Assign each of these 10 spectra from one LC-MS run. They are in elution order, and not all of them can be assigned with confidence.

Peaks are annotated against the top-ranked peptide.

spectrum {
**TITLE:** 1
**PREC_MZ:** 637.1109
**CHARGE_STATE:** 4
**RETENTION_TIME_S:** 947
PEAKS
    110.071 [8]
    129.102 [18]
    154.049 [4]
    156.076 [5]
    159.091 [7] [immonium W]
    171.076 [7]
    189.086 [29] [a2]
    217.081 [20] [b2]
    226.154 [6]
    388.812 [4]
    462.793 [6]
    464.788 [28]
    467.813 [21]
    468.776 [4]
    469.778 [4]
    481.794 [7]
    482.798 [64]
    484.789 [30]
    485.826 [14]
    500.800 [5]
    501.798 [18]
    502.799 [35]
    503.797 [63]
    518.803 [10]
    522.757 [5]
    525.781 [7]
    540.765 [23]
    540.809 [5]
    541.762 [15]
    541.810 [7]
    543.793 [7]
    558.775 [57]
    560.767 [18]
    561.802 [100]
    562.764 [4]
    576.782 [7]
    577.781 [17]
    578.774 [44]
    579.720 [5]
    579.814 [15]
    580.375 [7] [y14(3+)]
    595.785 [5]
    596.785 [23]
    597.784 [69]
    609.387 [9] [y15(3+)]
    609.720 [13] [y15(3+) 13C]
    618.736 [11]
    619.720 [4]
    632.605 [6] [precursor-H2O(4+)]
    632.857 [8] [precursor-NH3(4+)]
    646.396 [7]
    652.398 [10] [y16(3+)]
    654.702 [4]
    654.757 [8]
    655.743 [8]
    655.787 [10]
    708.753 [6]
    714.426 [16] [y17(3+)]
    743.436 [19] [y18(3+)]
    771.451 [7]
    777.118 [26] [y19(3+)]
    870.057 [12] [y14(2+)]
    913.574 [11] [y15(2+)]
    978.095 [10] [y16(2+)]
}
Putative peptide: SETSWESPKQIKKKKKARRET, probable
Molecular formula: C110H189N35O34
Organism: Homo sapiens
Residues whose order the peaks leave open: S1-E2, P8-T21

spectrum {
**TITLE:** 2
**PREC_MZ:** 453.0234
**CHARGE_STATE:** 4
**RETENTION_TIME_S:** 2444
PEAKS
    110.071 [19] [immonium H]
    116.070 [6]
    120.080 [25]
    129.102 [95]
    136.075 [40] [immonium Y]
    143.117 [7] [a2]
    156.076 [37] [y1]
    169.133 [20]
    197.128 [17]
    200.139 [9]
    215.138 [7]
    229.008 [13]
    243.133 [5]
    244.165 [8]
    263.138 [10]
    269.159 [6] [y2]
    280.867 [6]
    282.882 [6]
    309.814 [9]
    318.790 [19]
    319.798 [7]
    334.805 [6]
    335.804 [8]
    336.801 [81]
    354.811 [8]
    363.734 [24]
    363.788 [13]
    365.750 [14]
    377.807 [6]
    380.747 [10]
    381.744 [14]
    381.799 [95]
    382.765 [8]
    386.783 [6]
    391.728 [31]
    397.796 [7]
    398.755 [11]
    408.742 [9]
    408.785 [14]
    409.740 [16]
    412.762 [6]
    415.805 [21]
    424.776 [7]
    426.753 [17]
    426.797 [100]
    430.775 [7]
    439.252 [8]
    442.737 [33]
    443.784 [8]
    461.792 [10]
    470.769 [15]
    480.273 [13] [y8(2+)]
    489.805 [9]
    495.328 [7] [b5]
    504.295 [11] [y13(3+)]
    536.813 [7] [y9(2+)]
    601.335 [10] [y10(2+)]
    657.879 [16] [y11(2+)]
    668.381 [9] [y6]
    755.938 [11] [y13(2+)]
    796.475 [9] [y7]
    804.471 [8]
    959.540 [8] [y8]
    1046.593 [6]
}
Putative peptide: VAKPVIELYKSRGVLH, secure
Molecular formula: C84H141N23O21
Organism: Homo sapiens
Residues whose order the peaks leave open: V1-K3, P4-V5, S11-V14

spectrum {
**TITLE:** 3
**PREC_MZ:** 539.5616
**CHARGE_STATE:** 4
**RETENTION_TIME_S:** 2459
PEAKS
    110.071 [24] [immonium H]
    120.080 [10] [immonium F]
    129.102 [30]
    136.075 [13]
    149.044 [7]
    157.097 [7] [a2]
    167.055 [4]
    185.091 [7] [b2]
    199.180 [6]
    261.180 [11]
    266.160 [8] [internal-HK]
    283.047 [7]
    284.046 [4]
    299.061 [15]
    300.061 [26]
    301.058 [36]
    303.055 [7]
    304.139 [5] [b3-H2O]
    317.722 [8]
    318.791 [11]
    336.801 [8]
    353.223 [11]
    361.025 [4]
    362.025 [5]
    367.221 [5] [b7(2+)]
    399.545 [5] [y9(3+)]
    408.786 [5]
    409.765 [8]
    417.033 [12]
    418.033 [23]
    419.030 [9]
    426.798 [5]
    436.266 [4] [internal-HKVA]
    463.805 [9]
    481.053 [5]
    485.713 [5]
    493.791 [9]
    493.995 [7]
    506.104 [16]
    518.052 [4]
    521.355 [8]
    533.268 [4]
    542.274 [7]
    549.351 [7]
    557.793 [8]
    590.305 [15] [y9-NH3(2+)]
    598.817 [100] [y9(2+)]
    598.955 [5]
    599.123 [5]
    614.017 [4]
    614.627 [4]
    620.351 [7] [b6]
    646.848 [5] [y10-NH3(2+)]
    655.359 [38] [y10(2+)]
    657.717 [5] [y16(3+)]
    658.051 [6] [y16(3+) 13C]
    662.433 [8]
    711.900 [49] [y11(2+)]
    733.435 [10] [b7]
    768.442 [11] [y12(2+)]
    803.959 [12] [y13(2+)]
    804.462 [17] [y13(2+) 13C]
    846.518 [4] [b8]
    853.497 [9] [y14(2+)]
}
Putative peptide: SPHKVAIIIPFRNRQEHL, probable
Molecular formula: C98H159N31O24
Organism: Homo sapiens
Residues whose order the peaks leave open: S1-P2, H3-K4, P10-L18

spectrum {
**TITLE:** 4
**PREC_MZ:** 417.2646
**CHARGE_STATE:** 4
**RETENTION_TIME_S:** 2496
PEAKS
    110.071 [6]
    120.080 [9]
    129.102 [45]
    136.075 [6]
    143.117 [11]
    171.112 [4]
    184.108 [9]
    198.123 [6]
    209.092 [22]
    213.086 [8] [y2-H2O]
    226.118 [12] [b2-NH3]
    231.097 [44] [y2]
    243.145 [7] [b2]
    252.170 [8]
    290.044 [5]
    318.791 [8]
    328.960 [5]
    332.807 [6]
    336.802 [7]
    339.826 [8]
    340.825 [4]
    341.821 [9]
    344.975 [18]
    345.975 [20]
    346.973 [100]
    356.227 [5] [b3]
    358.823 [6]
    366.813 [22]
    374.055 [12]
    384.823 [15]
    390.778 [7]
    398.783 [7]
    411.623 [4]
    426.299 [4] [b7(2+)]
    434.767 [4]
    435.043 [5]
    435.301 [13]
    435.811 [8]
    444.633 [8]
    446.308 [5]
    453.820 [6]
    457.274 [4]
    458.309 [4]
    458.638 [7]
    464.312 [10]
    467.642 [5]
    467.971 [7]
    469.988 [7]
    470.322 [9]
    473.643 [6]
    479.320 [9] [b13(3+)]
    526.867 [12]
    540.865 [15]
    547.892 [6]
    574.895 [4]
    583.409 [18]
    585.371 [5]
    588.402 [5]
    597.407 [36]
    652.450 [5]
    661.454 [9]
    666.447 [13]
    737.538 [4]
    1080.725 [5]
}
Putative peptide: NKILRILKSKGLAPD, probable
Molecular formula: C75H136N22O20
Organism: Homo sapiens
Residues whose order the peaks leave open: N1-K2, L4-L7, K8-A13, P14-D15

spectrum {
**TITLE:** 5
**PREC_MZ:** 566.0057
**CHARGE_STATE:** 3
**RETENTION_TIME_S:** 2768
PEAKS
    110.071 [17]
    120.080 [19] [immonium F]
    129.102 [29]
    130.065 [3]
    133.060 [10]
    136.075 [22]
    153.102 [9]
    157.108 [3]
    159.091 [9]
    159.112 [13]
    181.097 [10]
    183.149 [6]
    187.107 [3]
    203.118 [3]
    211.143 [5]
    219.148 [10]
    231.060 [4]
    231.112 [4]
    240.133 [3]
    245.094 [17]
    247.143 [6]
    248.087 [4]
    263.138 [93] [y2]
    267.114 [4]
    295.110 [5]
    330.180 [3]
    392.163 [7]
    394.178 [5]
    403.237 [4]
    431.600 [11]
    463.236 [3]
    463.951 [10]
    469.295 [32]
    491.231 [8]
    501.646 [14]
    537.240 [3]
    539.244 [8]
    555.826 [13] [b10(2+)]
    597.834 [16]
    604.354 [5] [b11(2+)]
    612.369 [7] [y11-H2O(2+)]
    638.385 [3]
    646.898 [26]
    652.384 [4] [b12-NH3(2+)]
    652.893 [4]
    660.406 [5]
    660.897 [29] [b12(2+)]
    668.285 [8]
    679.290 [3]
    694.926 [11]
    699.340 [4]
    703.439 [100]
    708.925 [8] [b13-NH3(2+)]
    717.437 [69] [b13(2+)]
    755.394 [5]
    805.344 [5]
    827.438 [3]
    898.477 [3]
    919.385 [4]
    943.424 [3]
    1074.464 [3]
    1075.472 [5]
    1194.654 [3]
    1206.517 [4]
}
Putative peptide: RQGIVQRSGKPLLPF, probable
Molecular formula: C77H130N24O19
Organism: Homo sapiens
Residues whose order the peaks leave open: R1-K10, P14-F15
Apparently also in the isolation window: SVWEPAKAKYVFRD/3 at m/z 565.97, with b2 187.11, y5 699.34, y6 827.44, y7 898.48, y10 1194.65

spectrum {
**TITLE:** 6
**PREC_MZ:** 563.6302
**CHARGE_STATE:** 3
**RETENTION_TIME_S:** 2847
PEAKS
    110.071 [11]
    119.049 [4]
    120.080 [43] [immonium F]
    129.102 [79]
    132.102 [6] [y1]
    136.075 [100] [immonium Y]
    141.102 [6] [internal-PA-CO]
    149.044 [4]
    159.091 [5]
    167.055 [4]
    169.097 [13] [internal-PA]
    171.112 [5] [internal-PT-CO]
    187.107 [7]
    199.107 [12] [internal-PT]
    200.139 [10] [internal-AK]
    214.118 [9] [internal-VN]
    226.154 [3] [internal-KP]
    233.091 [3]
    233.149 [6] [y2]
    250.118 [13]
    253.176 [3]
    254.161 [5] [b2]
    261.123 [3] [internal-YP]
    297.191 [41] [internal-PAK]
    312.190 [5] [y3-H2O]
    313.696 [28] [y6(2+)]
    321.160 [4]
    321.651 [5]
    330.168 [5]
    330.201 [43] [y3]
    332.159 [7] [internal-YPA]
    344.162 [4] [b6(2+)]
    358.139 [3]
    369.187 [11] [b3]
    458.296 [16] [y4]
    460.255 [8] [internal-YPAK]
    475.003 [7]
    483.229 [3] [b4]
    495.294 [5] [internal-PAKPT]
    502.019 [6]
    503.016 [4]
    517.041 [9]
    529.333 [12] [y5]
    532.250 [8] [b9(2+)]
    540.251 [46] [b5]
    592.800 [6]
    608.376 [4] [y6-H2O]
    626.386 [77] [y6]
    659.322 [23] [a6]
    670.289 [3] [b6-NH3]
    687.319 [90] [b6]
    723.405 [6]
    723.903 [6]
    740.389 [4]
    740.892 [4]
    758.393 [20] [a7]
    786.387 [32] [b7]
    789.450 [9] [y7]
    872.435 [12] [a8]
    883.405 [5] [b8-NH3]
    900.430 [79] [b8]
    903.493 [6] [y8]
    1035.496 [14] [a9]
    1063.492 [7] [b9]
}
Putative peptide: RPDNGFVNYPAKPTL, secure
Molecular formula: C77H117N21O22
Organism: Homo sapiens
Residues whose order the peaks leave open: R1-P2

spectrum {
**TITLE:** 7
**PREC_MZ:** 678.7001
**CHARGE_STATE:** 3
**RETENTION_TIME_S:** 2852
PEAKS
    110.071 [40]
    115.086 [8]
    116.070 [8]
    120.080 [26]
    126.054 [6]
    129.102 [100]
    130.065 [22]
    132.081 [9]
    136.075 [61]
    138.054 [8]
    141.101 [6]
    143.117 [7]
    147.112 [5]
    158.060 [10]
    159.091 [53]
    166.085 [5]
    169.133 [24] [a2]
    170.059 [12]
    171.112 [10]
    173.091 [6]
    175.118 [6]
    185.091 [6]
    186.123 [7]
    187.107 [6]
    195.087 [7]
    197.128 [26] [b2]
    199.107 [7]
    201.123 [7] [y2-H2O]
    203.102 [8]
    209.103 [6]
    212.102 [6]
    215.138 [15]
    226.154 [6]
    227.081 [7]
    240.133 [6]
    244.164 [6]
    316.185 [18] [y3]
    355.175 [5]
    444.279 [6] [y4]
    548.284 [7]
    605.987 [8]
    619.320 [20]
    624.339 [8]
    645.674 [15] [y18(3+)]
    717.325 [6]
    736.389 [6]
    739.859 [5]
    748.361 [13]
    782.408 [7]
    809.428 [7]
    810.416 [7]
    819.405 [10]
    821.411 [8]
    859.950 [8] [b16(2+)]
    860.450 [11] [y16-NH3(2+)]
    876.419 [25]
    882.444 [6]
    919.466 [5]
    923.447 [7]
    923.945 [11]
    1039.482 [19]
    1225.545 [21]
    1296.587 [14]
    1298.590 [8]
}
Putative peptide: VPTGMKIMEM(+15.99)SAKGIKPVT, outside chance; VPTGMKIM(+15.99)EMSAKGIKPVT, outside chance; VPTGM(+15.99)KIMEMSAKGIKPVT, outside chance

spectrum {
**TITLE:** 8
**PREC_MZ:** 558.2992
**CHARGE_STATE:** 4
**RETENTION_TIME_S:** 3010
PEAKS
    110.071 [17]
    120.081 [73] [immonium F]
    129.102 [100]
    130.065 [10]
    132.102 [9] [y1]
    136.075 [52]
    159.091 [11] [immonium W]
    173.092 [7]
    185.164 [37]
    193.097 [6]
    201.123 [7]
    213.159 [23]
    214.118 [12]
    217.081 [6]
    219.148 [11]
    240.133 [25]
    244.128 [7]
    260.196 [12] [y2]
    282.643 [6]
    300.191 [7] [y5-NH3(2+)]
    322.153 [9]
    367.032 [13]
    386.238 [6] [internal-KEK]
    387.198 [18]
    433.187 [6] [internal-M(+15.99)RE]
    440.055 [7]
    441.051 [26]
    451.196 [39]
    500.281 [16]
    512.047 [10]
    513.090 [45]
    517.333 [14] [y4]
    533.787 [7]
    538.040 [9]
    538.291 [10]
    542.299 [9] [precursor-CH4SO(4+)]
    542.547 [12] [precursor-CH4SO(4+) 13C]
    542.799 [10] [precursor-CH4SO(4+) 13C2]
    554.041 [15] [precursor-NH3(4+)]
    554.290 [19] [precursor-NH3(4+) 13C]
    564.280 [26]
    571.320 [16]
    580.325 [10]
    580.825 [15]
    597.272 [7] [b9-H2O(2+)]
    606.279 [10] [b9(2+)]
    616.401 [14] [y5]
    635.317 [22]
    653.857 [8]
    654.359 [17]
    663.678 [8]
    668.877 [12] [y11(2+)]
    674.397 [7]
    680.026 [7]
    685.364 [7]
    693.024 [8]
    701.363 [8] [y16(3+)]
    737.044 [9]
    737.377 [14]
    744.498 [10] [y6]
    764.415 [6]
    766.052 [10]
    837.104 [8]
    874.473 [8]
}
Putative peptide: KM(+15.99)REWFSETFQKVKEKL, probable
Molecular formula: C102H160N26O28S
Organism: Homo sapiens
Residues whose order the peaks leave open: M2-F6, S7-T9, F10-Q11, K14-E15

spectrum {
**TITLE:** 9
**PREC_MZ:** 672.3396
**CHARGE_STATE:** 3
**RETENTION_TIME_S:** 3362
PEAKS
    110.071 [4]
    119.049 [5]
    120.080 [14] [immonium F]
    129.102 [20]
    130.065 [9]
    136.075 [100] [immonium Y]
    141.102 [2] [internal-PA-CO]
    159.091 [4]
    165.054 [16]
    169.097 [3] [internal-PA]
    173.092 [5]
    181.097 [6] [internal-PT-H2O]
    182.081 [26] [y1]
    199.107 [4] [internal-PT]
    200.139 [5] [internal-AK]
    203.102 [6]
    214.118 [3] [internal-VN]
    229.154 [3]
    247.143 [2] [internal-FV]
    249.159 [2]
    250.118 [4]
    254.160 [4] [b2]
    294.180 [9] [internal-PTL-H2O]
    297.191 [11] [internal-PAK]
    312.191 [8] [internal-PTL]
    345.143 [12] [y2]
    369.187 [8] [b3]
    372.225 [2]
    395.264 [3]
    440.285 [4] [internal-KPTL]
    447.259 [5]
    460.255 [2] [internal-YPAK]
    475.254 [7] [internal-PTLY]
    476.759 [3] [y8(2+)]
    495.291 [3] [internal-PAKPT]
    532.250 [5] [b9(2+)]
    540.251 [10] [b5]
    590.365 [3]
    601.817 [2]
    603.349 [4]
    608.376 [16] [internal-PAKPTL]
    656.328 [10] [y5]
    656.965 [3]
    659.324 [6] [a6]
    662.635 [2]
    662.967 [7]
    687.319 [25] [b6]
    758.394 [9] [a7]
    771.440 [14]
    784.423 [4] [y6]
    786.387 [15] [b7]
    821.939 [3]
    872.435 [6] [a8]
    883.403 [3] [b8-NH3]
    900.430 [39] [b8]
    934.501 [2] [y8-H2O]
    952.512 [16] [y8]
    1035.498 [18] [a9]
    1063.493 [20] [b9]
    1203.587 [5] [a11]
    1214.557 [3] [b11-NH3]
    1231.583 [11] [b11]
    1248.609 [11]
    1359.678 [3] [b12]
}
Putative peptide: RPDNGFVNYPAKPTLYY, secure
Molecular formula: C95H135N23O26
Organism: Homo sapiens
Residues whose order the peaks leave open: R1-P2, N4-G5, P10-A11, P13-L15

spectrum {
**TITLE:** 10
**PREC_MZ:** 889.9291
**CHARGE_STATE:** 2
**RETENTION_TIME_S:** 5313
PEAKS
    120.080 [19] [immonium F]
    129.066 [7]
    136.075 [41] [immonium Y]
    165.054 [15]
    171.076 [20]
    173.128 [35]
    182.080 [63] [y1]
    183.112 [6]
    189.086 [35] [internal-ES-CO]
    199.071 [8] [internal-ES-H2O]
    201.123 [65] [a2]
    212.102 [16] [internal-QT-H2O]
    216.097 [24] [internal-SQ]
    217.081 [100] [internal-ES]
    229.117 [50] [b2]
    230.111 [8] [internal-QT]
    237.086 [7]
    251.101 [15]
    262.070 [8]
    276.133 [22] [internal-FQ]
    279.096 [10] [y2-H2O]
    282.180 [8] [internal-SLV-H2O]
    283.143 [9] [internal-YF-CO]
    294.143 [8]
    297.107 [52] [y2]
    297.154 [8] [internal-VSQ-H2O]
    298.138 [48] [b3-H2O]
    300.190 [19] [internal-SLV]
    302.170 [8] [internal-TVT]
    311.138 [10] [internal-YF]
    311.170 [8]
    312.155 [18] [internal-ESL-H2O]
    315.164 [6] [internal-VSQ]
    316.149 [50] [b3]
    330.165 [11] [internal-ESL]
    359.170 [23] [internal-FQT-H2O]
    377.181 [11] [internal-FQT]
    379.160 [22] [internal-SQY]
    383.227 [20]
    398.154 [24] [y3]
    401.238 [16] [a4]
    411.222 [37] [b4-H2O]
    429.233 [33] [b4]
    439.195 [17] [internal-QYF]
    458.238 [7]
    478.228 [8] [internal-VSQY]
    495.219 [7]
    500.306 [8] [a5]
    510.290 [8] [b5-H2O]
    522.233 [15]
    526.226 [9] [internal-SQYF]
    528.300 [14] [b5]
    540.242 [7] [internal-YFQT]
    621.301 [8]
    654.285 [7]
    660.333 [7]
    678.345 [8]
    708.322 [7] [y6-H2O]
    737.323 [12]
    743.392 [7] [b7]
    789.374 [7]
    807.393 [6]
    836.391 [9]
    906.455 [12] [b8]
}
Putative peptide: VESLVSQYFQTVTDY, secure
Molecular formula: C81H119N17O28
Organism: Homo sapiens
Residues whose order the peaks leave open: V1-E2, S6-Q7, F9-V12

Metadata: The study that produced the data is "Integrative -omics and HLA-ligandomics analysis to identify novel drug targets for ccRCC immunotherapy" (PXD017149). This sample is of Homo sapiens origin. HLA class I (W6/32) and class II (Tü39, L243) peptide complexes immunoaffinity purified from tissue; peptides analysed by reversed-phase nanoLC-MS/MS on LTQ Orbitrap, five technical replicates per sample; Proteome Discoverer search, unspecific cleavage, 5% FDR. The sample: material: tumor tissue; clinical group: clear cell renal cell carcinoma; extract: HLA class II peptides (Tü39 and L243 immunoprecipitation). No digest: the peptides were measured without adding a protease. Data were collected with HCD fragmentation on LTQ Orbitrap.